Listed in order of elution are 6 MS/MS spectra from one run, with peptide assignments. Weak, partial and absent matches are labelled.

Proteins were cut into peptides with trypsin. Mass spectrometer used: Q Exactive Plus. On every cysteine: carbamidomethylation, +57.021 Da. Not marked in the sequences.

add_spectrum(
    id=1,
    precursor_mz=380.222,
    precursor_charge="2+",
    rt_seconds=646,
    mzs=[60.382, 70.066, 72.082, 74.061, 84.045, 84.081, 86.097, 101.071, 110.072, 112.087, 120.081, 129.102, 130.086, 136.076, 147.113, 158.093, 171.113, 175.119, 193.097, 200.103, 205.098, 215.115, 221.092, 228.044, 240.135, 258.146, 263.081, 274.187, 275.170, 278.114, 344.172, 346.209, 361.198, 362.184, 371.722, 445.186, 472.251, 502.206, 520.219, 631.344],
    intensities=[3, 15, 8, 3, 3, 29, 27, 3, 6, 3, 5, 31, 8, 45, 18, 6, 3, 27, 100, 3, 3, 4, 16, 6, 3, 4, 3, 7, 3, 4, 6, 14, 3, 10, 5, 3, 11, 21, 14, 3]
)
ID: unassigned

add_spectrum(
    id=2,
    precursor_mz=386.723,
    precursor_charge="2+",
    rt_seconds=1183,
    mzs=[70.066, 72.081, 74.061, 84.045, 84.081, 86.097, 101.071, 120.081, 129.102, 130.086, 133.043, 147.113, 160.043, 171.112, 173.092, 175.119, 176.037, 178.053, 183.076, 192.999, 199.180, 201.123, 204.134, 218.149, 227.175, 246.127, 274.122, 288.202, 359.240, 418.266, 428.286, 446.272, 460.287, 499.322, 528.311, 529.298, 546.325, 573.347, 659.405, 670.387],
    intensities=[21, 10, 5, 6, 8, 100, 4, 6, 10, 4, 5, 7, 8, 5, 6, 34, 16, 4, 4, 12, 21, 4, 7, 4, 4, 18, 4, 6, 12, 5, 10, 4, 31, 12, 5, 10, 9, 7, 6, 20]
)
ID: no reliable match

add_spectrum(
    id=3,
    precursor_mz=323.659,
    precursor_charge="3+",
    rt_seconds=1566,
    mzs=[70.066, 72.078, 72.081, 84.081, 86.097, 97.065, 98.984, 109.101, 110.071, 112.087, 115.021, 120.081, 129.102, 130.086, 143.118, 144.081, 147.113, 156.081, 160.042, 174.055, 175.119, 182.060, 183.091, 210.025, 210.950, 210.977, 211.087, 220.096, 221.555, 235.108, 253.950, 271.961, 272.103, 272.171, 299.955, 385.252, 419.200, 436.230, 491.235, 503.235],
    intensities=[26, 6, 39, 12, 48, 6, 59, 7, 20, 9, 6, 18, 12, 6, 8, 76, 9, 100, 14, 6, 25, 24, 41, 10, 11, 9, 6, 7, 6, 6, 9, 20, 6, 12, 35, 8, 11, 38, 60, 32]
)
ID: not identified

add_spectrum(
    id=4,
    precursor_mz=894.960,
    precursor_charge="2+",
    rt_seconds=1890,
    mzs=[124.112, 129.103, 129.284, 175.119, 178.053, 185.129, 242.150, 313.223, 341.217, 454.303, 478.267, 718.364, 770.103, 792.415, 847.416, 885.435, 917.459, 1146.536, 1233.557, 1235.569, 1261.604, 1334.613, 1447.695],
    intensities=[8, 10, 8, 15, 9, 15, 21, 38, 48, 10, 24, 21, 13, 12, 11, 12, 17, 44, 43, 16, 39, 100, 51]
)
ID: not identified

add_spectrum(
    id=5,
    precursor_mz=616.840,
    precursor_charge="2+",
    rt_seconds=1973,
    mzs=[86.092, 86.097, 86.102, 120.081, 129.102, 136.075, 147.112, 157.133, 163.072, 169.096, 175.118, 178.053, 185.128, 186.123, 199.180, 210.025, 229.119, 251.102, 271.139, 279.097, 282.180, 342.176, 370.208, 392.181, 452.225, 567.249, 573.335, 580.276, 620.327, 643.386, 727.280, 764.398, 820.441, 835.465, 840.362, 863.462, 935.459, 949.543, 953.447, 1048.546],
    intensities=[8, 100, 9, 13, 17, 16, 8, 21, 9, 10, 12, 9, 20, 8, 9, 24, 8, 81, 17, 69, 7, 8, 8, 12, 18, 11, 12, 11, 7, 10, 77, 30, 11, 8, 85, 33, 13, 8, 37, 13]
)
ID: ALLDTVVATSDK, probability 85%; another sequence or form, probability 15%
PTMs: none
Elemental formula: C53H93N13O20
Share of listed intensity explained: 24%
Order not shown by the fragments: A1-L2, T5-V6, V7-D11
Assignments:
86.097  imm. L/I
129.102  y1-H2O
147.112  y1
157.133  a2
185.128  b2
620.327  y6
820.441  y8
935.459  y9
1048.546  y10

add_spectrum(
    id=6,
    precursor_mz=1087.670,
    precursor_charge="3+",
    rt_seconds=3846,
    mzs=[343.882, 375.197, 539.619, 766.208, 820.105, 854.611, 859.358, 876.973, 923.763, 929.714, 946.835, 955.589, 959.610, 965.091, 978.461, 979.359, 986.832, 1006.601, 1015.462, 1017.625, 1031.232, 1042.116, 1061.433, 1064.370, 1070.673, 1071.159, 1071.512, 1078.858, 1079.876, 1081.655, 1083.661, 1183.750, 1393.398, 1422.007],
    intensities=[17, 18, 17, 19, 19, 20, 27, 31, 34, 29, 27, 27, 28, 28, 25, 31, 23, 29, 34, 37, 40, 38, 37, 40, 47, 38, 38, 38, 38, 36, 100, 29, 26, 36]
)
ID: none found